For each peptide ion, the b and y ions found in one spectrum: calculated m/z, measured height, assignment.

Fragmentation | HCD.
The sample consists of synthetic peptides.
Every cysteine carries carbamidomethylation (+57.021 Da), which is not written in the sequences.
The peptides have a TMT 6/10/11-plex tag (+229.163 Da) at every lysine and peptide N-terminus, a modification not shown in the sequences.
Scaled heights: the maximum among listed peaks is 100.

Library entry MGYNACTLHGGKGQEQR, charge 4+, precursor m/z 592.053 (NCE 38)
175.119   11 <y1>
303.178   23 <y2>
409.225   30 <y9^3+>
432.220   1 <y3>
446.919   3 <y10^3+>
480.602   2 <y11^3+>
516.293   11 <y7^2+>
533.946   4 <y12^3+>
544.804   94 <y8^2+>
557.625   2 <y13^3+>
581.295   27 <b3>
583.637   1 <b12^3+>
613.334   100 <y9^2+>
617.300   4 <y5>
639.302   3 <b9^2+>
645.331   3 <b14^3+>
667.813   1 <b10^2+>
669.001   2 <y16^3+>
669.876   27 <y10^2+>
688.345   5 <b15^3+>
695.338   41 <b4>
720.399   27 <y11^2+>
731.031   3 <b16^3+>
766.376   24 <b5>
800.415   14 <y12^2+>
835.933   5 <y13^2+>
892.955   2 <y14^2+>
926.406   8 <b6>
1002.997   1 <y16^2+>
1027.454   10 <b7>
1088.601   2 <y8>
1140.538   6 <b8>

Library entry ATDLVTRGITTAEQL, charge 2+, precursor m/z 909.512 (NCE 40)
132.102   8 <y1>
260.160   7 <y2>
301.207   37 <b1>
402.255   13 <b2>
493.795   8 <b7^2+>
517.282   100 <b3>
522.306   6 <b8^2+>
578.848   3 <b9^2+>
629.372   7 <b10^2+>
630.366   42 <b4>
679.896   9 <b11^2+>
715.414   11 <b12^2+>
729.434   43 <b5>
779.936   19 <b13^2+>
830.482   18 <b6>
843.965   5 <b14^2+>
986.583   3 <b7>
988.542   3 <y9>
1089.590   5 <y10>
1188.658   14 <y11>
1257.736   6 <b10>
1301.742   24 <y12>
1416.769   4 <y13>
1517.817   5 <y14>

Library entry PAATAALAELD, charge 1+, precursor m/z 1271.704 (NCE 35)
327.223   1 <b1>
398.260   44 <b2>
469.297   50 <b3>
570.345   58 <b4>
641.382   77 <b5>
712.419   100 <b6>
825.503   46 <b7>
896.540   27 <b8>
1025.583   20 <b9>
1138.667   2 <b10>

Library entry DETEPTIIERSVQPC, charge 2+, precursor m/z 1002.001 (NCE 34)
179.048   47 <y1>
276.101   100 <y2>
345.197   81 <b1>
404.160   3 <y3>
474.240   51 <b2>
575.287   30 <b3>
704.330   57 <b4>
707.375   10 <b10^2+>
746.361   16 <y6>
750.891   6 <b11^2+>
800.425   6 <b12^2+>
801.383   3 <b5>
864.454   24 <b13^2+>
875.404   5 <y7>
902.430   16 <b6>
912.981   3 <b14^2+>
988.488   7 <y8>
1015.515   16 <b7>
1101.572   3 <y9>
1128.599   7 <b8>
1202.620   2 <y10>
1257.641   5 <b9>
1299.673   38 <y11>
1428.715   5 <y12>
1529.763   7 <y13>
1658.805   5 <y14>

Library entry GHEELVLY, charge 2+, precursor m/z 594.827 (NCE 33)
182.081   5 <y1>
295.165   12 <y2>
341.672   64 <b4^2+>
398.214   100 <b5^2+>
424.251   4 <b2>
447.748   15 <b6^2+>
553.293   3 <b3>
682.336   15 <b4>
795.420   18 <b5>
894.488   13 <b6>
1007.572   1 <b7>

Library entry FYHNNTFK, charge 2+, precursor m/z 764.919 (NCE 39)
376.276   67 <y1>
377.239   100 <b1>
495.272   15 <y6^2+>
523.344   36 <y2>
540.302   79 <b2>
624.392   26 <y3>
677.361   35 <b3>
738.435   34 <y4>
791.404   27 <b4>
852.478   56 <y5>
905.447   25 <b5>
989.537   39 <y6>
1006.494   9 <b6>
1152.600   24 <y7>
1153.563   12 <b7>

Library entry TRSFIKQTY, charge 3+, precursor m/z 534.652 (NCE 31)
182.081   86 <y1>
244.163   29 <b2^2+>
283.129   64 <y2>
287.679   36 <b3^2+>
361.213   14 <b4^2+>
411.187   14 <y3>
487.319   21 <b2>
558.319   21 <y7^2+>
596.384   36 <b6^2+>
636.369   21 <y8^2+>
660.414   36 <b7^2+>
710.937   21 <b8^2+>
768.445   100 <y4>
834.503   21 <b5>
881.529   36 <y5>
1028.598   36 <y6>
1115.630   21 <y7>